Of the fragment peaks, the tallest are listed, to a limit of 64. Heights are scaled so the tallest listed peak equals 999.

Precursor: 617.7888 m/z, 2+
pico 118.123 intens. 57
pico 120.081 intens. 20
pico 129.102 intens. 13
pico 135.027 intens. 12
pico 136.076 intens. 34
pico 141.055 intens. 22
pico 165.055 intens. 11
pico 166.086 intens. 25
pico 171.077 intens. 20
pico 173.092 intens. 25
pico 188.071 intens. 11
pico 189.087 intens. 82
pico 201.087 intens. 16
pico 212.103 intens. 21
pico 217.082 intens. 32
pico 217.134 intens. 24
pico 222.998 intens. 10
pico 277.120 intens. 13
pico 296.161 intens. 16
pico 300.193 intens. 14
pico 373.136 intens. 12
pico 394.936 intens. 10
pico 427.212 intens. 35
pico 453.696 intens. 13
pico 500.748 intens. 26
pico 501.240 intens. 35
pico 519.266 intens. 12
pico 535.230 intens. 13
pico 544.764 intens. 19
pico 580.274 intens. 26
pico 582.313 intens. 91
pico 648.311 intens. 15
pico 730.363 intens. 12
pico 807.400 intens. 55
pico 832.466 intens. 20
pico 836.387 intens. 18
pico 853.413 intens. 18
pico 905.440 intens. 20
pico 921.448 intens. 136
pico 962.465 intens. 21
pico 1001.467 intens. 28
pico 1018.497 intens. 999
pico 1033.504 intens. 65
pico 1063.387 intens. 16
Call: SEPNNLREEF [confident, 99%]
Backbone bonds with an ion: 5 of 9; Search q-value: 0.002; Source protein: Band 4.1-like protein 4B (EPB41L4B, Q9H329); Protein positions: 167-176; Precursor neutral mass: 1233.563 Da; Order taken from the database: S1-E2, N5-L6, R7-E9
Assignments: 120.081 (imm. F) | 166.086 (y1) | 189.087 (a2) | 212.103 (int(PN)) | 217.082 (b2) | 277.120 (y2-H2O) | 500.748 (y8-H2O++) | 501.240 (y8-NH3++) | 580.274 (y4) | 807.400 (y6) | 921.448 (y7) | 1001.467 (y8-NH3) | 1018.497 (y8)

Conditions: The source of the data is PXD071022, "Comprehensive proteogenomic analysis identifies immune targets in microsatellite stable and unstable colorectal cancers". The sample was sourced from Homo sapiens. Conditions of this sample: material: primary tumor tissue (sigmoid colon); clinical group: colon adenocarcinoma; extract: HLA class I peptides (W6/32 immunoprecipitation). These are peptides measured without any protease digest. MS/MS acquired on Orbitrap Ascend.